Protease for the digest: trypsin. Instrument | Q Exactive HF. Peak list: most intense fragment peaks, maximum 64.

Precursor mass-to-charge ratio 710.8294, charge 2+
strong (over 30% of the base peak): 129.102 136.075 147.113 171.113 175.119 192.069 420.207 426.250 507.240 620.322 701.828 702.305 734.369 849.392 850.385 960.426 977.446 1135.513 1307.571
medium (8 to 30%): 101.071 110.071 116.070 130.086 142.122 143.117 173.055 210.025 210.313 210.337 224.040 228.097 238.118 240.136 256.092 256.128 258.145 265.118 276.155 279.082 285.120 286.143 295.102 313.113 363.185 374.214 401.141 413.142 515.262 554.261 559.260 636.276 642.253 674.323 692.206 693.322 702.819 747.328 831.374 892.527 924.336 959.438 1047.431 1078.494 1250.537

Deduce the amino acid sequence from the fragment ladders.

Precursor m/z 710.8294 at 2+ works out to 1419.644 Da neutral mass.

y series (read from the C-terminus; start 19.018, water plus a proton):
y1 147.113: +128.095 = K
y2 276.155: +129.042 = E
y3 363.185: +87.030 = S
y4 420.207: +57.022 = G
y5 507.240: +87.033 = S
y6 620.322: +113.082 = L/I
y7 734.369: +114.047 = N
y8 849.392: +115.023 = D
y9 977.446: +128.054 = Q
y10 1078.494: +101.048 = T
y11 1135.513: +57.019 = G
y12 1250.537: +115.024 = D
y13 1307.571: +57.034 = G
Final y -> MH+: 113.08 = L/I

b-ion ladder, read starting at the N-terminus, from a single proton (1.007):
b2 171.113: +170.106 = possibly A + V, or G + L/I
b3 286.143: +115.030 = D

LGDGTQDNLSGSEK matches; calculated mass 1419.648 Da. These steps cannot tell L from I.

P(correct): 99%
Fragment ions:
- 147.113: y1+
- 276.155: y2+
- 363.185: y3+
- 420.207: y4+
- 507.240: y5+
- 620.322: y6+
- 734.369: y7+
- 849.392: y8+
- 977.446: y9+
- 1078.494: y10+
- 1135.513: y11+
- 1250.537: y12+
- 1307.571: y13+
- 171.113: b2+
- 286.143: b3+
- 129.102: y1-H2O+
- 130.086: y1-NH3+
- 831.374: y8-H2O+
- 959.438: y9-H2O+
- 960.426: y9-NH3+
- 559.260: y11-H2O++
- 554.261: b6-H2O+
- 143.117: a2+
- 258.145: a3+
- 701.828: parent-H2O++
- 702.305: parent-NH3++
- 173.055: int(GD)
- 101.071: Imm-Q